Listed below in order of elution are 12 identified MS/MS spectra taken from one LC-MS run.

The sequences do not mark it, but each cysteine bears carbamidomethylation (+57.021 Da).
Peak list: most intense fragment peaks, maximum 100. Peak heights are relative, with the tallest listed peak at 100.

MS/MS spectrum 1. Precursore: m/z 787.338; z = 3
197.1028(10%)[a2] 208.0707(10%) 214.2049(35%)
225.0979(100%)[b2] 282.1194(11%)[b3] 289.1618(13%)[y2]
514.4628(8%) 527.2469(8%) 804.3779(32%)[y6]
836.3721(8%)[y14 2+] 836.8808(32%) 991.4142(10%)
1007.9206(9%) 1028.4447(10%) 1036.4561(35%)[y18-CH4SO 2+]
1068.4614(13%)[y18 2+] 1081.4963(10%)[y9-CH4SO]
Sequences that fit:
1) SHGYEDTRPGDM[Oxidation]HGEEKENR [fairly high]
PTMs: oxidation on M12
Calculated monoisotopic mass: 2358.9883 Da
Cleavages seen: 5 of 19
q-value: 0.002
Organism: Dreissena polymorpha
Neutral mass: 2358.992 Da

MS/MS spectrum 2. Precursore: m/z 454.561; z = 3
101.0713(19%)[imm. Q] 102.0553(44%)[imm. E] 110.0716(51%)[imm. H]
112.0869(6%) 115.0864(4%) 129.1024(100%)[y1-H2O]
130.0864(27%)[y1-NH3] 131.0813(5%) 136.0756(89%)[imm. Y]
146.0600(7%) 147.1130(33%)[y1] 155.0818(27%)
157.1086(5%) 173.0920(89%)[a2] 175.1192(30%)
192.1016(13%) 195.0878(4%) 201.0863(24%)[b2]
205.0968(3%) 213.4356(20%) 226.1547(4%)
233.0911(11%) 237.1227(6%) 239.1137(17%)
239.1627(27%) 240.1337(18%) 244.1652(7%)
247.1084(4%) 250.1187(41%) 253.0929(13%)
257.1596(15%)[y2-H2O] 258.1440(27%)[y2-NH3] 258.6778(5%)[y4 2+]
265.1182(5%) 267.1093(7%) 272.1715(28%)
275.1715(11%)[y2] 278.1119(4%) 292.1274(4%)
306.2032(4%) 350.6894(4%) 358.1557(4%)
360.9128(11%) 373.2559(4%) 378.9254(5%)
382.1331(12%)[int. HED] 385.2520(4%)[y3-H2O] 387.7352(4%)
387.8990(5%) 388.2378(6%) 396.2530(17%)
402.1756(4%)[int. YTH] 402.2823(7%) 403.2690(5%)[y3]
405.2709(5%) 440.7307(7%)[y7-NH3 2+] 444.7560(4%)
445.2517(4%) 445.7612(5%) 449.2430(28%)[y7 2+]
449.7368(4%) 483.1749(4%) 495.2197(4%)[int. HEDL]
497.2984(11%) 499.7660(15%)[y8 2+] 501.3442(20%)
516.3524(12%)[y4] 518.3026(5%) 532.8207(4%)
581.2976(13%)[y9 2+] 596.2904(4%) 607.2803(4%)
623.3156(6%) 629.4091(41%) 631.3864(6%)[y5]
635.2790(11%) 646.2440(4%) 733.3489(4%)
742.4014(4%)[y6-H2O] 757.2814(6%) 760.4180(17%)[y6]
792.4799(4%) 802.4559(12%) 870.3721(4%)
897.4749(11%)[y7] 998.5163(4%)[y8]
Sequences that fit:
1) AEYTHEDLKQK [high]
PTMs: none
Calculated monoisotopic mass: 1360.6623 Da
Cleavages seen: 9 of 10
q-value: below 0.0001
Organism: Dreissena polymorpha
Neutral mass: 1360.661 Da

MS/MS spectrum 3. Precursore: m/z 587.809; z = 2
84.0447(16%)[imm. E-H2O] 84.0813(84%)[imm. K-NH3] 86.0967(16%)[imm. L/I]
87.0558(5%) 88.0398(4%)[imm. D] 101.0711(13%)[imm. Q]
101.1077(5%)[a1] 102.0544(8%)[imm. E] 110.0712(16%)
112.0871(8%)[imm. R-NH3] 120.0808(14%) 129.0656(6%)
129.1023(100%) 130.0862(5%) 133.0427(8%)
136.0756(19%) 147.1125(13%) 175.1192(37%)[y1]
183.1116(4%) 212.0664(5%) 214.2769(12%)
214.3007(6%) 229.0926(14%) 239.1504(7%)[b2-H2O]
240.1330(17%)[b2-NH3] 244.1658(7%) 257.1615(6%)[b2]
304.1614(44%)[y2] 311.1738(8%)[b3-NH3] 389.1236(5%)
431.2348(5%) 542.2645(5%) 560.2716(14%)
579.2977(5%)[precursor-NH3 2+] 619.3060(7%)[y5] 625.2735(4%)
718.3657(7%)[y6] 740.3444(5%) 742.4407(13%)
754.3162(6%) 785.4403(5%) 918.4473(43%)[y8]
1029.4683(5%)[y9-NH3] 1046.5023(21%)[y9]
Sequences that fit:
1) KQAEVSLDER [high]
PTMs: none
Calculated monoisotopic mass: 1173.5990 Da
Cleavages seen: 6 of 9
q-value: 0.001
Organism: Dreissena polymorpha
Neutral mass: 1173.603 Da

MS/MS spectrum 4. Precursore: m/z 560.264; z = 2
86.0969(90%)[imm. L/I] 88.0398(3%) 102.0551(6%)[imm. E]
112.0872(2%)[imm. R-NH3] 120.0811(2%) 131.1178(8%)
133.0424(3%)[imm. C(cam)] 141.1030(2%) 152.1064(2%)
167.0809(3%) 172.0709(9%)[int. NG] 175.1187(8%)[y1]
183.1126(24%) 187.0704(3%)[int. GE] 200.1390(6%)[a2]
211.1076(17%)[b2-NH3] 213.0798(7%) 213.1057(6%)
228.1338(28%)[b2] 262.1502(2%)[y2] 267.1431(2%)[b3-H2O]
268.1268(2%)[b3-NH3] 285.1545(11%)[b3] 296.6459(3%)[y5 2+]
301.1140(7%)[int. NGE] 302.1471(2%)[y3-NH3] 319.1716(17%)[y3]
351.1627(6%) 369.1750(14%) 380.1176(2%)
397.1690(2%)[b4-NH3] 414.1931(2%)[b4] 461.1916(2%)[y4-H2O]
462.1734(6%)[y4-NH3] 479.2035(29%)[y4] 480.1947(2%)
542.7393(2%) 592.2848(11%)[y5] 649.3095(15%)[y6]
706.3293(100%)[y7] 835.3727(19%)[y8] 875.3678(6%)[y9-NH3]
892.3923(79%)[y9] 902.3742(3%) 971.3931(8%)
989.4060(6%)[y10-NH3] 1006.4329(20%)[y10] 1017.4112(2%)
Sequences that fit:
1) LNGEGGLCGSR [high]
PTMs: only the fixed ones
Calculated monoisotopic mass: 1118.5139 Da
Cleavages seen: 10 of 10
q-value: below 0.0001
Organism: Dreissena polymorpha
Neutral mass: 1118.513 Da

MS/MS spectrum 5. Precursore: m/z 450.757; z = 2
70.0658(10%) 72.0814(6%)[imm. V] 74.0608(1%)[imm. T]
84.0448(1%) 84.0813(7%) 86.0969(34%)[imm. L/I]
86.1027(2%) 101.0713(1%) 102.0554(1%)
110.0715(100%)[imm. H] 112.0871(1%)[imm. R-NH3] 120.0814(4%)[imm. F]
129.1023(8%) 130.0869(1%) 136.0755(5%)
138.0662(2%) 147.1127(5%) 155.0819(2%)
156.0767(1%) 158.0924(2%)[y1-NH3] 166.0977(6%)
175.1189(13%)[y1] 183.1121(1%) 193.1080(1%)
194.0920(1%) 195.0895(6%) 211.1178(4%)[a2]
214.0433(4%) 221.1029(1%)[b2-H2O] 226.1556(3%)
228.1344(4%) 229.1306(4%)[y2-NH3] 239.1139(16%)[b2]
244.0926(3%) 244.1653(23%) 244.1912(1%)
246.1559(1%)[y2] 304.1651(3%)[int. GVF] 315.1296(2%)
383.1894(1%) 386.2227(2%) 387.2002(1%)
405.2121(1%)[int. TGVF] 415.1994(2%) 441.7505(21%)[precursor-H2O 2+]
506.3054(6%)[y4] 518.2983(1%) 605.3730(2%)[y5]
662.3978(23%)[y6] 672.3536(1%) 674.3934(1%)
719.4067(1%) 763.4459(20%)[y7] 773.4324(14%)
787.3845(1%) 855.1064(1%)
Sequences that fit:
1) HTGVFIAR [high]
PTMs: none
Calculated monoisotopic mass: 899.4977 Da
Cleavages seen: 6 of 7
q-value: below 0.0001
Organism: Dreissena polymorpha
Neutral mass: 899.499 Da

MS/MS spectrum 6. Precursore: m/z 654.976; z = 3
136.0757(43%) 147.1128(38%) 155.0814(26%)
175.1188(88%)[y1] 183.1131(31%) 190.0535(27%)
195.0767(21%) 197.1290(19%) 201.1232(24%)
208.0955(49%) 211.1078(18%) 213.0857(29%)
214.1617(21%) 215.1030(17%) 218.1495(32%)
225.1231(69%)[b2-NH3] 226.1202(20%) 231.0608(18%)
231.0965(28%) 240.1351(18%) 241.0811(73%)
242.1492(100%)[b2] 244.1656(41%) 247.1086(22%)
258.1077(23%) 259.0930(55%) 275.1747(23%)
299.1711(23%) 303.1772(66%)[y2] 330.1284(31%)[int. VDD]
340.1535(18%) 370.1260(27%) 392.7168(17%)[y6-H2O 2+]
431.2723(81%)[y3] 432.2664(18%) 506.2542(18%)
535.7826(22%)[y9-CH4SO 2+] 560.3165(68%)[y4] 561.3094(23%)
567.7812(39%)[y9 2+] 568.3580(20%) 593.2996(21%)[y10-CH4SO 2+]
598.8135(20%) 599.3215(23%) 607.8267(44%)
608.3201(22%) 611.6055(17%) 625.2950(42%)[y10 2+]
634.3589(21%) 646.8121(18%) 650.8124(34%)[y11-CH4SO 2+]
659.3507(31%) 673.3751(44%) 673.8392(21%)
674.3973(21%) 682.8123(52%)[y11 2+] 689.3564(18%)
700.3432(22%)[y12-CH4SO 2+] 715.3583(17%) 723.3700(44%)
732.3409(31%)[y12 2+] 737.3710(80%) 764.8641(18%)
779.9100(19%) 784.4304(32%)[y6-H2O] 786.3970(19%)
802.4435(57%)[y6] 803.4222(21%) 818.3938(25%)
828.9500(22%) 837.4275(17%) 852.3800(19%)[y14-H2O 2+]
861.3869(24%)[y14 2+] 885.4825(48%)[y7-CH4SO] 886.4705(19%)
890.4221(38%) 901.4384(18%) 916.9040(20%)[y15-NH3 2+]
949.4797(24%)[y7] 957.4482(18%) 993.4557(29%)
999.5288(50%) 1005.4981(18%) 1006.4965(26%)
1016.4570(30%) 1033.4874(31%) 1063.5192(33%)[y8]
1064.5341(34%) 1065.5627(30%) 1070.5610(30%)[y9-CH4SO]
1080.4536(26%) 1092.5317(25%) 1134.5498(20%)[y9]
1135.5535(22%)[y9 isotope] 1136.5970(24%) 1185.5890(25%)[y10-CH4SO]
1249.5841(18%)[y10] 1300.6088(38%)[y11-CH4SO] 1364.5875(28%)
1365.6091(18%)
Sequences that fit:
1) LQEEVDDANM[Oxidation]ELEKQR [high]
PTMs: oxidation on M10
Calculated monoisotopic mass: 1961.9000 Da
Cleavages seen: 12 of 15
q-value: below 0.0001
Organism: Dreissena polymorpha
Neutral mass: 1961.906 Da

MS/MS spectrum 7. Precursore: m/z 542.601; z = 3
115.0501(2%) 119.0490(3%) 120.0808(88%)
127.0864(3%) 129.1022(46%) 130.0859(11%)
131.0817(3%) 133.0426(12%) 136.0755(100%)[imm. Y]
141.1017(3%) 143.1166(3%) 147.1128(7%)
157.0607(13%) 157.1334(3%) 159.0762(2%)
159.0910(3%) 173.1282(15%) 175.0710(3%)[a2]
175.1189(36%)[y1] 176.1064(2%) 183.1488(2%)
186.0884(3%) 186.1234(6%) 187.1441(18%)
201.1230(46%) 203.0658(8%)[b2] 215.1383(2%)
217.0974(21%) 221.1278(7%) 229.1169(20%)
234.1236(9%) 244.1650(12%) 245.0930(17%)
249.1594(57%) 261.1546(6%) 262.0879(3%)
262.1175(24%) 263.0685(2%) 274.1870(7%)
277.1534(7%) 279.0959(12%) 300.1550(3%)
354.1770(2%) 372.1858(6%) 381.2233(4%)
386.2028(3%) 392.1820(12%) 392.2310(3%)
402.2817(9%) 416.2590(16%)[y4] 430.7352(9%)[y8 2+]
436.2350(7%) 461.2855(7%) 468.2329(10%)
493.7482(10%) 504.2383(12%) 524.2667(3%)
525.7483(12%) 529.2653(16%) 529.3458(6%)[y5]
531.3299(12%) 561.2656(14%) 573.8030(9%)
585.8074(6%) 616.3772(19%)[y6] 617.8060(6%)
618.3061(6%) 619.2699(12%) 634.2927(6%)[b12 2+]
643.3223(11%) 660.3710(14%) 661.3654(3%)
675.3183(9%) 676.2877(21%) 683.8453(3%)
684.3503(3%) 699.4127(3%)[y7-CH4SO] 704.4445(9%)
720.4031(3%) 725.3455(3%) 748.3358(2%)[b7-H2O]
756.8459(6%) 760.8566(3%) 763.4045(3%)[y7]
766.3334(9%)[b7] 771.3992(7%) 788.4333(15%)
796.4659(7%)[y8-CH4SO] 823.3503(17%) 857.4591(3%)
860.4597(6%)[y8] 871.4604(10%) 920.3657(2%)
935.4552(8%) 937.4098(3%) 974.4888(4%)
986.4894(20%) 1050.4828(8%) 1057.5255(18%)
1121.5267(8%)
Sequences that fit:
1) SDTGKYNPM[Oxidation]SLGIAR [fairly high]
PTMs: oxidation on M9
Calculated monoisotopic mass: 1624.7879 Da
Cleavages seen: 8 of 14
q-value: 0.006
Organism: Dreissena polymorpha
Neutral mass: 1624.781 Da

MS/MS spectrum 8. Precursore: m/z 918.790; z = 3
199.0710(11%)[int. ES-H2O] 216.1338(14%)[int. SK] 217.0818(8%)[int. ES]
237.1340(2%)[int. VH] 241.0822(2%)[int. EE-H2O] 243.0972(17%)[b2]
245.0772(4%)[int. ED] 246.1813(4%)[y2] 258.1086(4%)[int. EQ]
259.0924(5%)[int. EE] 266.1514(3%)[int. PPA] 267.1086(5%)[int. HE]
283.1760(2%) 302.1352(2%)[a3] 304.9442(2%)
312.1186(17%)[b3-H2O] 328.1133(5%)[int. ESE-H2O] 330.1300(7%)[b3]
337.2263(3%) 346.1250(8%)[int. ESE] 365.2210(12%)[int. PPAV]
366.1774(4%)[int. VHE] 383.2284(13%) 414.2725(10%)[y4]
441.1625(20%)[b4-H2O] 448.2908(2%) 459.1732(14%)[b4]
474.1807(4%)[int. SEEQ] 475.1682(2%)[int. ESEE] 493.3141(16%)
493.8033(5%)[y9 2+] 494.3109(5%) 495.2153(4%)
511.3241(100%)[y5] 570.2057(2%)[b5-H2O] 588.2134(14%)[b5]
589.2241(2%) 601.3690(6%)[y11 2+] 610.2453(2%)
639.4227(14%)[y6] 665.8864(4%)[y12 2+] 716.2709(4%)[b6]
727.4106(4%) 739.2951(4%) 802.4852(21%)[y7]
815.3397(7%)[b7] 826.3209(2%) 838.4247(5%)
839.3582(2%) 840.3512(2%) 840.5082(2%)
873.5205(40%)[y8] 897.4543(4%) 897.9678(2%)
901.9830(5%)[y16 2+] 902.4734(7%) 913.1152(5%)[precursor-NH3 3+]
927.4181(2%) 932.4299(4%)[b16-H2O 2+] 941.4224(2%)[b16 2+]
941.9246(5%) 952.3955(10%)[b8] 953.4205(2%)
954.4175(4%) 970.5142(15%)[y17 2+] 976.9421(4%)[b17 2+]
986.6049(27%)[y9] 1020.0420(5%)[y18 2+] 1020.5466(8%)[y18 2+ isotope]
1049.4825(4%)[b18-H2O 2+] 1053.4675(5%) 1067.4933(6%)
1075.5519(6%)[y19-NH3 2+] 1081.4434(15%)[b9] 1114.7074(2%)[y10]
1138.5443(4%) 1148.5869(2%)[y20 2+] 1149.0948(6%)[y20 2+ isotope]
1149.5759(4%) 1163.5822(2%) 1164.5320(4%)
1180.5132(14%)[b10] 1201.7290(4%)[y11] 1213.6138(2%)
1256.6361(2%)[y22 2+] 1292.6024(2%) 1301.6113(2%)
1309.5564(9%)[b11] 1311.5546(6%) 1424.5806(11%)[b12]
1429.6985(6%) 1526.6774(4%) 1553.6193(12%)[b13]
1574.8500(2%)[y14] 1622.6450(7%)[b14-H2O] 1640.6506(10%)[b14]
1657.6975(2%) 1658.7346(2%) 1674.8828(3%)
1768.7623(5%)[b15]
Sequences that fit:
1) [Acetyl]-AESEEQVHEVEDESKIAYKPPAVK [high]
PTMs: acetylation on the N-terminus
Calculated monoisotopic mass: 2753.3396 Da
Cleavages seen: 20 of 23
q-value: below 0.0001
Organism: Dreissena polymorpha
Neutral mass: 2753.348 Da

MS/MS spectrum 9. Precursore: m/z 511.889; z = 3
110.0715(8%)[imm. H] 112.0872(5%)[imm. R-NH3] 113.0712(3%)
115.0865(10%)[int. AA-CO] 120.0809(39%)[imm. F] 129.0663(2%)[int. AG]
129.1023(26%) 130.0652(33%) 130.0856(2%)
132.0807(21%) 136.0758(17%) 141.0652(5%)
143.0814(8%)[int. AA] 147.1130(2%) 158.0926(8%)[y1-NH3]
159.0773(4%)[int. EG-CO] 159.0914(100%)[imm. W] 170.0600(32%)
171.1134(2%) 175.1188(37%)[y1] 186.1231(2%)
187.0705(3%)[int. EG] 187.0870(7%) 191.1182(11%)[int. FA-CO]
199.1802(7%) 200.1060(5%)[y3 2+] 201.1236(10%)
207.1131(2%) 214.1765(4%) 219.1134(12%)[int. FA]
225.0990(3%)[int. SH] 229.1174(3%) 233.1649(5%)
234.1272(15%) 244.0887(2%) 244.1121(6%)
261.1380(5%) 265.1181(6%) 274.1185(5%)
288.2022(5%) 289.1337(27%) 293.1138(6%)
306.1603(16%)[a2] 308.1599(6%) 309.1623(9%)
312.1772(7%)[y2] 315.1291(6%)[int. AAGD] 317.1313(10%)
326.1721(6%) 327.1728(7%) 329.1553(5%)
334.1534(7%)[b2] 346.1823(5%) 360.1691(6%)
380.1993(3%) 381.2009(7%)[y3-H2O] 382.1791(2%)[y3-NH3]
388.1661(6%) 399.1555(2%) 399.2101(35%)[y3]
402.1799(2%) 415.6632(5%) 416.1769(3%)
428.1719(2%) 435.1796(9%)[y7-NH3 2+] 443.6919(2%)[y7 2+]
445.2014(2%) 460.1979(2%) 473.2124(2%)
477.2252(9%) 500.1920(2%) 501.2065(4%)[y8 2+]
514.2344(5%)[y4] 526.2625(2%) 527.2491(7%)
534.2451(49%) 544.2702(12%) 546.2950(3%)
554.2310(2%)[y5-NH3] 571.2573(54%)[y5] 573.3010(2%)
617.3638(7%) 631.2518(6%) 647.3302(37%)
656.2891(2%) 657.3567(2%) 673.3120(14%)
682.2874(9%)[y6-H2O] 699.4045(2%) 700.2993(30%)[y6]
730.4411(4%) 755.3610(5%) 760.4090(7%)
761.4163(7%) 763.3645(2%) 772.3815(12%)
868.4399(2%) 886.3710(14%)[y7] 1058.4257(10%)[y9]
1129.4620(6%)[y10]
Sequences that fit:
1) WFAAGDWEGDSHR [high]
PTMs: none
Calculated monoisotopic mass: 1532.6433 Da
Cleavages seen: 11 of 12
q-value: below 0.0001
Organism: Dreissena polymorpha
Neutral mass: 1532.645 Da
Probable co-eluting peptide: DIKSDNVLLGMNGR, 3+, precursor 511.27. Ions: b2 229.1174, y3 346.1823, y4 477.2252, y5 534.2451, y6 647.3302, b6 673.3120, y7 760.4090, b7 772.3815

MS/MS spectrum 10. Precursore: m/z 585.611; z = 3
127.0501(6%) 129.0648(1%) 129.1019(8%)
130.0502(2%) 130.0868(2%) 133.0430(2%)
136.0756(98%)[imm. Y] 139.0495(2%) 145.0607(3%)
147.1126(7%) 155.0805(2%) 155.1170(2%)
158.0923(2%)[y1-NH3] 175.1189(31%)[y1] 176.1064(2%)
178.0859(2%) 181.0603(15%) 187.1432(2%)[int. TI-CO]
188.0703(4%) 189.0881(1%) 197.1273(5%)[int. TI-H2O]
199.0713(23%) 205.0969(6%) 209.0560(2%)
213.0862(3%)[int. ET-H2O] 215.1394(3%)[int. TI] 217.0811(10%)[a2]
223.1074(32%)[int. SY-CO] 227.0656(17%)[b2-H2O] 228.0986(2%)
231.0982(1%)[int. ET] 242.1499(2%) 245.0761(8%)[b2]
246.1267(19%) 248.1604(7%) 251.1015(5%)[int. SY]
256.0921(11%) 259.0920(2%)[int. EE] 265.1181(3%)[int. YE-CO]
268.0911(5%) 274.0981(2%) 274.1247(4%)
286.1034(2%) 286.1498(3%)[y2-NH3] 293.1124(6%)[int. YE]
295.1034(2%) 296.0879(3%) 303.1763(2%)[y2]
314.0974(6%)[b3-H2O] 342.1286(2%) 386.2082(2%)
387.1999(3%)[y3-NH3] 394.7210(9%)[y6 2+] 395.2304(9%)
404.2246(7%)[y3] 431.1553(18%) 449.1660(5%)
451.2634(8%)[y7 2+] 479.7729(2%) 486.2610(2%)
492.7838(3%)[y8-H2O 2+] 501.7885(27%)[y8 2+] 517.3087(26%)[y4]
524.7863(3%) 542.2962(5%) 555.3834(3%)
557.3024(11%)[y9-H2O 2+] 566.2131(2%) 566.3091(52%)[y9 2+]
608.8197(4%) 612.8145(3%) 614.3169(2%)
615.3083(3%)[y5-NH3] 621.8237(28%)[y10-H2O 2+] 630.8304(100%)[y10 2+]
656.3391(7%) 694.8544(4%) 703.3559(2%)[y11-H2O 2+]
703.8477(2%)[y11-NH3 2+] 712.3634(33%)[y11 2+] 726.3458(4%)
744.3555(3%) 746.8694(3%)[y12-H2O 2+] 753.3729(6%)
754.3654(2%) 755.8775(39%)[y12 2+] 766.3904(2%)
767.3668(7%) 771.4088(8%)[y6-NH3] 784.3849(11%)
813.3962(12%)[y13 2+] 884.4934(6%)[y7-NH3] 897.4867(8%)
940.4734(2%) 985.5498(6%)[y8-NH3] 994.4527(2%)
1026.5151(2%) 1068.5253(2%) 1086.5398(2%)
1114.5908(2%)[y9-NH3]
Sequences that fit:
1) EDSYEETIRDLTQR [high]
PTMs: none
Calculated monoisotopic mass: 1753.8119 Da
Cleavages seen: 12 of 13
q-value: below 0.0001
Organism: Dreissena polymorpha
Neutral mass: 1753.811 Da
Probable co-eluting peptide: GSELQNFFTK, 2+, precursor 585.79. Ions: b2 145.0607, y1 147.1126, y2 248.1604, y3 395.2304, y4 542.2962, y5 656.3391, y7 897.4867

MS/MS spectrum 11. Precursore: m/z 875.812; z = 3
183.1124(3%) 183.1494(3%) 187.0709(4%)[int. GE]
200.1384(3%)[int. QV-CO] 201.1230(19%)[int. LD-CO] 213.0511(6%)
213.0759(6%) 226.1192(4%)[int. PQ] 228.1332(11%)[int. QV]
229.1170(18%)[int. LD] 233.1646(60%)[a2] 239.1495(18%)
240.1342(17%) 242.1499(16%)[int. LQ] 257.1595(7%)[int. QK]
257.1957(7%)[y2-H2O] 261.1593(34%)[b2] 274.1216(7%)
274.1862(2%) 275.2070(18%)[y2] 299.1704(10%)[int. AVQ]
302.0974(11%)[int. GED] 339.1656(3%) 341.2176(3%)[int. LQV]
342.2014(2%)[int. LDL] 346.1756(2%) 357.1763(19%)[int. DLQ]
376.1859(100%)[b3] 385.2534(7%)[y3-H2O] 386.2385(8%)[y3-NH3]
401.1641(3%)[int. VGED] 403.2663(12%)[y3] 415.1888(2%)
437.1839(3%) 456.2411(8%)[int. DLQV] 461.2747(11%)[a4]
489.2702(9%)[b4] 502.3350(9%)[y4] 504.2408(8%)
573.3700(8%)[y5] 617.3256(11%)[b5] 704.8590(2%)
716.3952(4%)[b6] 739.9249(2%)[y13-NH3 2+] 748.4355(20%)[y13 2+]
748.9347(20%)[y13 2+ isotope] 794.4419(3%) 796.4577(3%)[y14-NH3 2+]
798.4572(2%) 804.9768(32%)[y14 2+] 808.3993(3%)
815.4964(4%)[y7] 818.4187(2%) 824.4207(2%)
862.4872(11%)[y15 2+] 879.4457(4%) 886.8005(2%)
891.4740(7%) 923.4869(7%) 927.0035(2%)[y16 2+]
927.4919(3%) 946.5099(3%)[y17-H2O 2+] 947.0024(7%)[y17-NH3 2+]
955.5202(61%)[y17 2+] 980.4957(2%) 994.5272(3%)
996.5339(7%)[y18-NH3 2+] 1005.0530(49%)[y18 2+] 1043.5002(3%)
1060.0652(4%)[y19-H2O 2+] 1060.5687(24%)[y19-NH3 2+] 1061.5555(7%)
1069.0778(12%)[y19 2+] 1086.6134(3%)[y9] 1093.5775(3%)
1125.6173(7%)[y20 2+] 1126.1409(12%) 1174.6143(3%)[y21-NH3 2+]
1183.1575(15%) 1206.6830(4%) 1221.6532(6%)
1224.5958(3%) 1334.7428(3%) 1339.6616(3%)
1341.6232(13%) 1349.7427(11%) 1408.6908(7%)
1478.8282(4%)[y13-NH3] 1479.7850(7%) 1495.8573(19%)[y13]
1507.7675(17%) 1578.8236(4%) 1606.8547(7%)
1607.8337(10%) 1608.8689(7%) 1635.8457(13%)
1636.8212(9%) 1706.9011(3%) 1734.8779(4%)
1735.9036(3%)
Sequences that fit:
1) FLDLQVGEDLPQAIRDELAVQKK [high]
PTMs: none
Calculated monoisotopic mass: 2624.4174 Da
Cleavages seen: 15 of 22
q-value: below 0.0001
Organism: Dreissena polymorpha
Neutral mass: 2624.414 Da

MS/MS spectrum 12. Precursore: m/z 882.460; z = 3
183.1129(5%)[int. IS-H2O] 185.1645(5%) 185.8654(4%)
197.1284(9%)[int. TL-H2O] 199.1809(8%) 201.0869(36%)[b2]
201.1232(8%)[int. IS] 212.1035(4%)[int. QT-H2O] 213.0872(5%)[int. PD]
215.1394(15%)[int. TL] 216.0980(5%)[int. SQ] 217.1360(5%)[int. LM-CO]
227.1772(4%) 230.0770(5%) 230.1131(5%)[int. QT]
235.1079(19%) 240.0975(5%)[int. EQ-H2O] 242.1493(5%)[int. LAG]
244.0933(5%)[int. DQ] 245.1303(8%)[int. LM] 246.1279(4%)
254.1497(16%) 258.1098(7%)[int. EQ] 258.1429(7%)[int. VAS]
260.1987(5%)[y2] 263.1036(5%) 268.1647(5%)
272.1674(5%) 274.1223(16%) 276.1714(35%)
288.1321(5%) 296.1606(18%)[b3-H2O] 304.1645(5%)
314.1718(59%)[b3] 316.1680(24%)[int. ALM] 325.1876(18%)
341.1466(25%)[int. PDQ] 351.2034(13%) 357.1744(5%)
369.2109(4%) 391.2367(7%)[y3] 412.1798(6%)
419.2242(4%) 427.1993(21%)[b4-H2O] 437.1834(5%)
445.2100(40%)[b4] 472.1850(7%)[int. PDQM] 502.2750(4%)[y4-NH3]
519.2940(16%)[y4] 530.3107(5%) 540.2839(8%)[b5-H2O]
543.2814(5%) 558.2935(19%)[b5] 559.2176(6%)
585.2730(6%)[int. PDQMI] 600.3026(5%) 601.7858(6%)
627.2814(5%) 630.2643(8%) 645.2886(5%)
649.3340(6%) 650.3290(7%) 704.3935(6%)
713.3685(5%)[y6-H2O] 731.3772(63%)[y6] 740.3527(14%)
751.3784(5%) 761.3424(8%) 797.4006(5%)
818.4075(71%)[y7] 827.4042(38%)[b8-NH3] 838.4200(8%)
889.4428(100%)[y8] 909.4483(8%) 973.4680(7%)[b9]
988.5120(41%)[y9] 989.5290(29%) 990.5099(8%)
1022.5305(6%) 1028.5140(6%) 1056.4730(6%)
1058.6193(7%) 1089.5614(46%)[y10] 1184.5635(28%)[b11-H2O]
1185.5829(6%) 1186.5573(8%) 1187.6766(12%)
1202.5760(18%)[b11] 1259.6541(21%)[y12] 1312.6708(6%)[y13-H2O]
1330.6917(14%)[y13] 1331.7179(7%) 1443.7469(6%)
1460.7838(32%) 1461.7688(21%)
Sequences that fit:
1) EALMISQAEQTLAGLTVASPDQMIK [high]
PTMs: none
Calculated monoisotopic mass: 2644.3452 Da
Cleavages seen: 16 of 24
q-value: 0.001
Organism: Dreissena polymorpha
Neutral mass: 2644.358 Da

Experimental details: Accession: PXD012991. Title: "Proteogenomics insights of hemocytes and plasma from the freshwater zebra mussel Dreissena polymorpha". Species of origin: Dreissena polymorpha. Proteins were proteolysed with trypsin. Note that the instrument was Q Exactive.